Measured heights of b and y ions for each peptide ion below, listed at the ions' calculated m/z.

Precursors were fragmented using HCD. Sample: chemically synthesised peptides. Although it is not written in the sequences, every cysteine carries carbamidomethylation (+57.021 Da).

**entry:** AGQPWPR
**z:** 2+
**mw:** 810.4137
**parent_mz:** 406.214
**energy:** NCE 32
740.384  0.02 = y6+
683.362  0.02 = y5+
555.304  1.00 = y4+
458.251  0.09 = y3+
278.156  0.12 = y4++
272.172  0.26 = y2+
257.124  0.05 = b3+
175.119  0.07 = y1+
129.066  0.15 = b2+

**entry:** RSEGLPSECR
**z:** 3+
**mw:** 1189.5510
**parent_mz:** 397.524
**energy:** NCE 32
648.277  0.47 = y5+
551.224  0.58 = y4+
543.289  0.35 = b5+
464.192  0.12 = y3+
430.204  1.00 = b4+
373.183  0.19 = b3+
335.150  0.24 = y2+
324.642  0.26 = y5++
244.140  0.03 = b2+
175.119  0.17 = y1+

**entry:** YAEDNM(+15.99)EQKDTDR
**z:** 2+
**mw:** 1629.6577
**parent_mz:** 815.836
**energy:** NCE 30
1456.553  0.18 = b12+
1396.564  0.18 = y11+
1267.522  0.24 = y10+
1240.479  0.21 = b10+
1152.495  0.31 = y9+
1038.452  0.24 = y8+
891.417  0.49 = y7+
762.374  0.44 = y6+
734.304  0.70 = y12++
698.786  1.00 = y11++
634.265  0.56 = y10++
593.220  0.07 = b5+
576.751  0.77 = y9++
506.221  0.65 = y4+
479.177  0.20 = b4+
391.194  1.00 = y3+
364.150  0.10 = b3+
290.146  0.06 = y2+
235.108  0.65 = b2+
175.119  0.81 = y1+

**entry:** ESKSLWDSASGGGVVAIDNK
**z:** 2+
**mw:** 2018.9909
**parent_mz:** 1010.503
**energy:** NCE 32
1475.713  0.24 = y15+
1361.633  0.06 = b14+
1289.633  0.45 = y14+
1262.565  0.06 = b13+
1174.606  0.45 = y13+
1087.574  0.27 = y12+
1016.537  0.53 = y11+
1004.468  0.16 = b9+
929.505  0.33 = y10+
902.465  0.16 = y18++
872.484  0.18 = y9+
846.399  0.37 = b7+
815.462  0.16 = y8+
731.372  0.29 = b6+
659.372  0.43 = y6+
560.304  0.92 = y5+
545.293  0.24 = b5+
489.267  0.41 = y4+
432.209  0.24 = b4+
376.183  0.84 = y3+
345.177  0.18 = b3+
261.156  1.00 = y2+
147.113  0.16 = y1+

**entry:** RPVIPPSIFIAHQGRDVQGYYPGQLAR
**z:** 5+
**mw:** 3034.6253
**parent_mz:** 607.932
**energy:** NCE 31
1198.137  0.02 = b21++
1191.725  0.04 = b11+
1116.605  0.12 = b20++
1035.074  0.17 = b19++
1007.604  0.06 = b9+
958.480  0.04 = y17++
942.534  0.02 = b17++
922.961  0.03 = y16++
893.000  0.04 = b16++
860.535  0.08 = b8+
857.447  0.06 = y23+++
854.432  0.02 = y15++
850.452  0.04 = b23+++
825.096  0.05 = y22+++
804.436  0.08 = y7+
799.094  0.10 = b21+++
792.745  0.03 = y21+++
790.402  0.09 = y14++
747.451  0.05 = b7+
744.739  0.36 = b20+++
728.925  0.04 = b13++
726.040  0.02 = y19+++
690.385  0.97 = b19+++
671.378  0.17 = b18+++
641.373  1.00 = y6+
628.692  0.02 = b17+++
595.669  0.08 = b16+++
560.847  0.02 = b10++
544.320  0.46 = y5+
504.305  0.07 = b9++
487.299  0.15 = y4+
466.314  0.37 = b4+
430.771  0.02 = b8++
402.722  0.04 = y7++
359.240  0.19 = y3+
353.230  0.11 = b3+
321.190  0.54 = y6++
282.187  0.04 = b5++
246.156  0.09 = y2+
175.119  0.14 = y1+

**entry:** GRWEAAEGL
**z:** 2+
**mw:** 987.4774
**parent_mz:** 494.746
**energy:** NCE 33
857.390  0.62 = b8+
800.369  1.00 = b7+
671.326  0.70 = b6+
600.289  0.38 = b5+
529.252  0.27 = b4+
400.209  0.03 = b3+
336.167  0.02 = b6++
318.166  0.03 = y3+
300.648  0.02 = b5++
214.130  0.08 = b2+
189.123  0.82 = y2+
132.102  0.83 = y1+

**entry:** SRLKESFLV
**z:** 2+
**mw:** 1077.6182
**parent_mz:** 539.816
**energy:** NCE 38
961.547  0.14 = b8+
848.462  1.00 = b7+
701.394  0.98 = b6+
614.362  0.66 = b5+
485.319  0.49 = b4+
424.735  0.38 = b7++
357.224  0.17 = b3+
351.201  0.37 = b6++
307.685  0.16 = b5++
244.140  0.29 = b2+
231.170  0.62 = y2+
118.086  0.49 = y1+

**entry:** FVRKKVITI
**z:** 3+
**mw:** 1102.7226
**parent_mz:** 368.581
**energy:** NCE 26
758.504  0.04 = b6+
659.435  0.03 = b5+
531.340  0.02 = b4+
486.821  1.00 = b8++
478.834  0.09 = y8++
445.302  0.01 = y4+
436.297  0.26 = b7++
429.300  0.02 = y7++
403.245  0.01 = b3+
379.755  0.06 = b6++
330.221  0.03 = b5++
247.144  0.01 = b2+
233.150  0.08 = y2+
132.102  0.28 = y1+

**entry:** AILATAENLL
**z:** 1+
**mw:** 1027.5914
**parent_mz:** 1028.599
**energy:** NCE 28
897.504  1.00 = b9+
844.477  0.25 = y8+
784.420  0.56 = b8+
731.393  0.13 = y7+
670.377  0.47 = b7+
660.356  0.15 = y6+
559.309  0.09 = y5+
541.334  0.39 = b6+
470.297  0.30 = b5+
369.250  0.35 = b4+
359.229  0.07 = y3+
298.213  0.29 = b3+
245.186  0.04 = y2+
185.128  0.12 = b2+

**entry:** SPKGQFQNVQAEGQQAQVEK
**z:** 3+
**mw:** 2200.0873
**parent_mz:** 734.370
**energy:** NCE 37
1215.596  0.17 = y11+
1114.564  0.05 = b10+
1087.538  0.53 = y10+
1016.501  0.31 = y9+
986.505  0.20 = b9+
887.437  1.00 = b8+
852.421  0.05 = y15++
830.437  0.06 = y7+
814.395  0.05 = b15++
773.394  0.39 = b7+
702.378  0.23 = y6+
645.336  0.44 = b6+
593.304  0.03 = b11++
574.320  0.49 = y5+
503.282  0.27 = y4+
498.267  0.43 = b5+
493.756  0.17 = b9++
444.222  0.30 = b8++
387.201  0.18 = b7++
375.224  0.32 = y3+
370.208  0.07 = b4+
323.171  0.10 = b6++
313.187  0.11 = b3+
276.155  0.19 = y2+
185.092  0.12 = b2+
157.097  0.21 = b3++
147.113  0.20 = y1+

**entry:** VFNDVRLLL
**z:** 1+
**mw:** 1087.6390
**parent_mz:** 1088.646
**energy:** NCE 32
957.552  0.08 = b8+
844.468  0.04 = b7+
842.509  0.01 = y7+
731.383  0.14 = b6+
728.466  0.01 = y6+
613.440  1.00 = y5+
575.282  0.04 = b5+
514.371  0.05 = y4+
476.214  0.12 = b4+
361.187  0.02 = b3+
247.144  0.03 = b2+

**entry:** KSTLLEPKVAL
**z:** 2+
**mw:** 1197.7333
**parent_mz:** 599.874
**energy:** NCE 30
1070.646  0.29 = y10+
1067.646  0.06 = b10+
996.609  0.17 = b9+
983.614  0.19 = y9+
897.540  0.38 = b8+
882.566  0.10 = y8+
769.482  0.29 = y7+
672.393  0.93 = b6+
656.398  0.25 = y6+
543.350  0.55 = b5+
535.826  0.03 = y10++
534.327  0.71 = b10++
527.355  1.00 = y5+
498.808  0.84 = b9++
449.274  0.13 = b8++
430.266  0.19 = b4+
385.245  0.03 = y7++
317.182  0.06 = b3+
302.207  0.12 = y3+
216.134  0.22 = b2+
203.139  0.46 = y2+
132.102  0.16 = y1+

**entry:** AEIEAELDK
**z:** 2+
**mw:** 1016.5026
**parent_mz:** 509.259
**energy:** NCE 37
946.473  0.03 = y8+
817.430  0.40 = y7+
704.346  0.57 = y6+
575.304  0.57 = y5+
504.266  0.19 = y4+
443.214  0.19 = b4+
375.224  0.41 = y3+
314.171  0.22 = b3+
262.140  0.44 = y2+
201.087  1.00 = b2+
147.113  0.20 = y1+

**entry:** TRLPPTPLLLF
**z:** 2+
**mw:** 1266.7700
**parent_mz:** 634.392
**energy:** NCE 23
1102.698  0.07 = b10+
1010.628  0.03 = y9+
989.614  0.54 = b9+
897.544  0.04 = y8+
876.530  0.28 = b8+
666.393  0.18 = b6+
602.391  0.10 = y5+
551.853  0.97 = b10++
495.311  1.00 = b9++
468.293  0.01 = b4+
438.769  0.28 = b8++
392.254  0.04 = y3+
382.227  0.04 = b7++
371.240  0.05 = b3+
279.170  0.29 = y2+
258.156  0.02 = b2+
166.086  0.06 = y1+